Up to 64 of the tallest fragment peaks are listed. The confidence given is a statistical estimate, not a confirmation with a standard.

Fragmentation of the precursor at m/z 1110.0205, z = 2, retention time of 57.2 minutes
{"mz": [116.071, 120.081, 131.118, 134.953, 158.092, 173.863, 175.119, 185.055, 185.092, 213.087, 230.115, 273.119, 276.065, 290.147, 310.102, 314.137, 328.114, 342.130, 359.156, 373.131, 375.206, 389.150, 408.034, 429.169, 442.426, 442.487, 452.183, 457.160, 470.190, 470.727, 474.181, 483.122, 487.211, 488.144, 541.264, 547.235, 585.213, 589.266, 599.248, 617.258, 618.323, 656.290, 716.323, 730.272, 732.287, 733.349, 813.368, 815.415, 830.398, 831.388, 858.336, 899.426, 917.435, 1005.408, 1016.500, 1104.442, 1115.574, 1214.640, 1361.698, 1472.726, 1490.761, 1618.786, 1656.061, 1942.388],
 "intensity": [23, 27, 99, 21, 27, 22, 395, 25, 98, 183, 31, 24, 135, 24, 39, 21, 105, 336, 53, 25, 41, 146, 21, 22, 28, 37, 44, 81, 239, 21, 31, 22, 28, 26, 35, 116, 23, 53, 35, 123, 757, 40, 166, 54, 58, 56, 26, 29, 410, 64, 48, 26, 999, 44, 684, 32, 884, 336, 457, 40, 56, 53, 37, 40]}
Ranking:
  LC[Carbamidomethyl]DPDEQFVVVSPDSGAIDR | 0.99
PTMs: carbamidomethylation on C2
Elemental formula: C94H147N25O35S
Precursor error: +2.4 ppm
Share of listed intensity explained: 85%
Backbone bonds with an ion: 12 of 19
Protein match: ribose-phosphate diphosphokinase (prs, A0A0B7GTB7)
Protein positions: 233-252
Neutral mass: 2218.026 Da
Assignments: imm F 120.081, y1-NH3 158.092, y1 175.119, int. SP 185.092, int. DP 213.087, y2-NH3 273.119, int. C[Carbamidomethyl]D 276.065, y2 290.147, int. DPD 328.114, int. PDE 342.130, int. QFV 375.206, b3 389.150, int. DPDE 457.160, int. PDEQ 470.190, int. C[Carbamidomethyl]DPD 488.144, int. PDSGAI 541.264, int. PDEQF 617.258, y6 618.323, y7-NH3 716.323, b6 730.272, y7 733.349, y8-NH3 813.368, y8 830.398, b7 858.336, y9-H2O 899.426, y9 917.435, b8 1005.408, y10 1016.500, y11 1115.574, y12 1214.640, y13 1361.698, y14-NH3 1472.726

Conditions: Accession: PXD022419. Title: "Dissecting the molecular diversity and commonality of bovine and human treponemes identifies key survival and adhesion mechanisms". Enzyme used for proteolysis: trypsin. Instrument for these spectra: Q Exactive.